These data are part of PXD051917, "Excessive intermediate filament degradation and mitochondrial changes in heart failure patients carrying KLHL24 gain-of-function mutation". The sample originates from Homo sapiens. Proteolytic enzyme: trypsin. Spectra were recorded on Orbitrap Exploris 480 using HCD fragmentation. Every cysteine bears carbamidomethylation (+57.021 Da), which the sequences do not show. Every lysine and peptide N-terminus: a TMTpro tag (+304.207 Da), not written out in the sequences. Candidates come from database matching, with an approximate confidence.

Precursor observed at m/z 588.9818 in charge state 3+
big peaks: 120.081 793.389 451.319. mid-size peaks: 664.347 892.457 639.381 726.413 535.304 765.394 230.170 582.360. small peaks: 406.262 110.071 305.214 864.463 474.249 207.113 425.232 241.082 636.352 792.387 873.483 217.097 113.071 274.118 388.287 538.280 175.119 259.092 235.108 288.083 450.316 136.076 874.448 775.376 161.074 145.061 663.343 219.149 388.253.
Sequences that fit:
* TEEEVFSGMK - 99%
Modified residues: only the fixed ones; Formula: C65[13C]14H127N13[15N]4O25S; Matched intensity: 86%; Bond coverage: 9 of 9; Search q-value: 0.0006; From protein: Versican core protein (VCAN, P13611); Position in protein: 716-725; Protein's organism: Homo sapiens; Order taken from the database: none
Fragment matches: 120.081 immonium F | 145.061 SG internal | 207.113 FS-CO internal | 217.097 FS-H2O internal | 235.108 FS internal | 241.082 EE-H2O internal | 259.092 EE internal | 305.214 intact tag | 406.262 b1+ | 451.319 y1+ | 535.304 b2+ | 582.360 y2+ | 636.352 a3+ | 639.381 y3+ | 664.347 b3+ | 726.413 y4+ | 765.394 a4+ | 775.376 b4-H2O+ | 793.389 b4+ | 864.463 a5+ | 873.483 y5+ | 874.448 b5-H2O+ | 892.457 b5+